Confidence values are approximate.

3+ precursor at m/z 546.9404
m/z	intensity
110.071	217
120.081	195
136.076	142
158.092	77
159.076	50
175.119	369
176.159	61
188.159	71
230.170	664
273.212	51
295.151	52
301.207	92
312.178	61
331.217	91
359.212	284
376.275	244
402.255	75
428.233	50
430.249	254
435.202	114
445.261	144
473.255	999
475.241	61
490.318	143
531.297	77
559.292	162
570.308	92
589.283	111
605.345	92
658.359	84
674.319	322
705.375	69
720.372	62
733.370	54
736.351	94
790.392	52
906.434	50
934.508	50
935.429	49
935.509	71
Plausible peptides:
1) (+229.16)-ENPYGEDDNK(+229.16), 99%
Modified residues: a TMT 6/10/11-plex tag on the N-terminus and a TMT 6/10/11-plex tag on K10; Molecular formula: C64[13C]8H109N15[15N]2O26; Error: +3.3 ppm; Explained intensity: 53%; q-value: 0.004; Residues the ladder does not order: none
Fragment annotation: {"136.076": "imm(Y)", "230.170": "cleaved tag", "331.217": "a1", "359.212": "b1", "376.275": "y1", "445.261": "a2", "473.255": "b2", "490.318": "y2", "570.308": "b3", "605.345": "y3", "705.375": "a4", "720.372": "y4", "733.370": "b4", "790.392": "b5", "906.434": "y6"}
Probable co-eluting peptide: (+229.16)-AEEDTQFNYHR [z=3] - y1 175.119, y2 312.178, b2 430.249, y3 475.241, b3 559.292, y4 589.283, b4 674.319, y5 736.351

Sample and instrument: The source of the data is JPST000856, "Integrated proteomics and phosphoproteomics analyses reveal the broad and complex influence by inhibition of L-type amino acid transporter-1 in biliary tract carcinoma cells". This sample is of Homo sapiens origin. Conditions of this sample: strain: KKU-213; material: biliary tract cancer cells; extract: whole proteome. The enzyme used for digestion was trypsin. Spectra from Q Exactive.